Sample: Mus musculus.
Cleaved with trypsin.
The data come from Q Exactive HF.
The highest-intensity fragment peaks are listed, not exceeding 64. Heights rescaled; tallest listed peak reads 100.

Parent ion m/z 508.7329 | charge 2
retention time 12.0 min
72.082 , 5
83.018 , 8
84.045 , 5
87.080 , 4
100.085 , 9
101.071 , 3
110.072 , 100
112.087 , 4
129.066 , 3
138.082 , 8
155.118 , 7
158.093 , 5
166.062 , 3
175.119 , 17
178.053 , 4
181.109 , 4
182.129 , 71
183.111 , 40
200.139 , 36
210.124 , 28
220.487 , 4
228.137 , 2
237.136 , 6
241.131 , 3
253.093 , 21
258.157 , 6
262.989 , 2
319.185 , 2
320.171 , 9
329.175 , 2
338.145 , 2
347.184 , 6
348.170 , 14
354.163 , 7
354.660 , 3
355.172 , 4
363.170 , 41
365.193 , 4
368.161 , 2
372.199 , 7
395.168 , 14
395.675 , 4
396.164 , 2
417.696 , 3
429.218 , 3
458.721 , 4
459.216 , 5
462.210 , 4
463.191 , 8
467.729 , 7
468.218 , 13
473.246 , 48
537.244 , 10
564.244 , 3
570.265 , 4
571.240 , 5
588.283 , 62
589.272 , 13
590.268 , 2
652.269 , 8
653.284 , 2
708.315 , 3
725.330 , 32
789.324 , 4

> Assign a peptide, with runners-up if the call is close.
QVHDTNM[Oxidation]R [99%]

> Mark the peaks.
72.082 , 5 imm V
83.018 , 8 ?
84.045 , 5 imm Q-17
87.080 , 4 ?
100.085 , 9 ?
101.071 , 3 a1
110.072 , 100 imm H
112.087 , 4 imm R-17
129.066 , 3 ?
138.082 , 8 ?
155.118 , 7 ?
158.093 , 5 y1-17
166.062 , 3 ?
175.119 , 17 y1
178.053 , 4 ?
181.109 , 4 ?
182.129 , 71 ?
183.111 , 40 ?
200.139 , 36 a2
210.124 , 28 b2-18
220.487 , 4 ?
228.137 , 2 b2
237.136 , 6 ?
241.131 , 3 ?
253.093 , 21 ?
258.157 , 6 y2-64
262.989 , 2 ?
319.185 , 2 ?
320.171 , 9 ?
329.175 , 2 ?
338.145 , 2 ?
347.184 , 6 b3-18
348.170 , 14 b3-17
354.163 , 7 ?
354.660 , 3 ?
355.172 , 4 ?
363.170 , 41 y6-64^2
365.193 , 4 b3
368.161 , 2 ?
372.199 , 7 y3-64
395.168 , 14 y6^2
395.675 , 4 ?
396.164 , 2 ?
417.696 , 3 ?
429.218 , 3 ?
458.721 , 4 ?
459.216 , 5 ?
462.210 , 4 b4-18
463.191 , 8 b4-17
467.729 , 7 ?
468.218 , 13 ?
473.246 , 48 y4-64
537.244 , 10 y4
564.244 , 3 b5-17
570.265 , 4 ?
571.240 , 5 ?
588.283 , 62 ?
589.272 , 13 ?
590.268 , 2 ?
652.269 , 8 y5
653.284 , 2 ?
708.315 , 3 ?
725.330 , 32 y6-64
789.324 , 4 y6

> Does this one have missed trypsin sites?
None present.

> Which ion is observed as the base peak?
The peak at m/z 110.072 is assigned to imm H, which represents the immonium ion of histidine.